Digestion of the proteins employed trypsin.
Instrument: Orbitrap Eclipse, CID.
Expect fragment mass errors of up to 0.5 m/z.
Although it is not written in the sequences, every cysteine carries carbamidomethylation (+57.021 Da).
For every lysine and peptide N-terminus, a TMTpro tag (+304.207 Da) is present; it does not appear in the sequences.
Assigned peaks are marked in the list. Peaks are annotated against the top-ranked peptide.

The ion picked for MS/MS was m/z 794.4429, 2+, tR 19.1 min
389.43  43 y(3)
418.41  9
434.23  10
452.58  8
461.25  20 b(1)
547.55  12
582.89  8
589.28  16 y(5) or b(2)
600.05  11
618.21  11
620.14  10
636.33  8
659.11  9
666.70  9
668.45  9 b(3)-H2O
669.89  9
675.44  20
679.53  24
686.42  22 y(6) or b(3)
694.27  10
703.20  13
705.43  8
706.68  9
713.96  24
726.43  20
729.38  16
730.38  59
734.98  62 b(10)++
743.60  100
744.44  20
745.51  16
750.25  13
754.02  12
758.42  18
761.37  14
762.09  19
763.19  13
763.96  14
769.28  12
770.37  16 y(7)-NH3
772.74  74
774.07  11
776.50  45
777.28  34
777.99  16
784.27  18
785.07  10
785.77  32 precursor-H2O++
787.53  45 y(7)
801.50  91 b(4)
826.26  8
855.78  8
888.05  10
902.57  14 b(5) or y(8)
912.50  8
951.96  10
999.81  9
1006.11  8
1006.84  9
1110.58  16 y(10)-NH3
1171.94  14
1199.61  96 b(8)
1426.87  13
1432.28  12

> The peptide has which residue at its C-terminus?
Threonine (T)

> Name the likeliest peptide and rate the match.
RQPDTPAELRT [99%]

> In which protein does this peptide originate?
Maleylacetoacetate isomerase (Gstz1, Q9WVL0), residues 206 to 216.

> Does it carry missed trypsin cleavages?
2: after R1 and R10.

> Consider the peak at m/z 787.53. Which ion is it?
The peak at m/z 787.53 is y(7): the last 7 residues (TPAELRT), charge 1+.